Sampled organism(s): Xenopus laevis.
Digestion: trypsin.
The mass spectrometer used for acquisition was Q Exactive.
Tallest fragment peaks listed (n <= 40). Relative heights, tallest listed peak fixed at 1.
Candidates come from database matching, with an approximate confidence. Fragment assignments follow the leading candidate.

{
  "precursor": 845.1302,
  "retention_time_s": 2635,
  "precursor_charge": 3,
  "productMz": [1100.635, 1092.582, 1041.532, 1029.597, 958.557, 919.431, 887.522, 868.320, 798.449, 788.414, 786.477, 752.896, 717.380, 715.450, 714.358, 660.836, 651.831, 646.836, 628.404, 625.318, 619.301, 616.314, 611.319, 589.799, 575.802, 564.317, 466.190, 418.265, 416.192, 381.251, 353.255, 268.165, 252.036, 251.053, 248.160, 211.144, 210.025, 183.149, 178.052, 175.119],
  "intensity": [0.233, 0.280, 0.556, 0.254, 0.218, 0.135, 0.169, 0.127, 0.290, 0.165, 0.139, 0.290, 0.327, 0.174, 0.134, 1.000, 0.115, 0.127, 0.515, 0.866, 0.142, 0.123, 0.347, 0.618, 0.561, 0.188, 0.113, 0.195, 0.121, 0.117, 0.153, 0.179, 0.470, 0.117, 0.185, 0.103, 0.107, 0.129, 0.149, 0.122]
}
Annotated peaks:
248.160: y2+
418.265: y4+
628.404: y6+
786.477: y8+
887.522: y9+
958.557: y10+
1029.597: y11+
1100.635: y12+
798.449: b8+
1041.532: b10+
589.799: b11++
625.318: b12++
660.836: b13++
717.380: b14++
752.896: b15++
788.414: b16++
616.314: b12-H2O++
651.831: b13-H2O++
183.149: internal-PL-CO
211.144: internal-PL
268.165: internal-PLG
381.251: internal-PLGI
Call: LGVGSRLDQDHAALAAATASPLGITK
Chance of being right: 99%
PTMs: none; Molecular formula: C109H185N33O36; Monoisotopic mass: 2532.3660 Da; Precursor error: +1.1 ppm; Bonds covered: 13 of 25; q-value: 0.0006; From protein: Cytoplasmic polyadenylation element-binding protein 1-B (cpeb1-b, Q52KN7); Taxon: Xenopus laevis; Precursor neutral mass: 2532.369 Da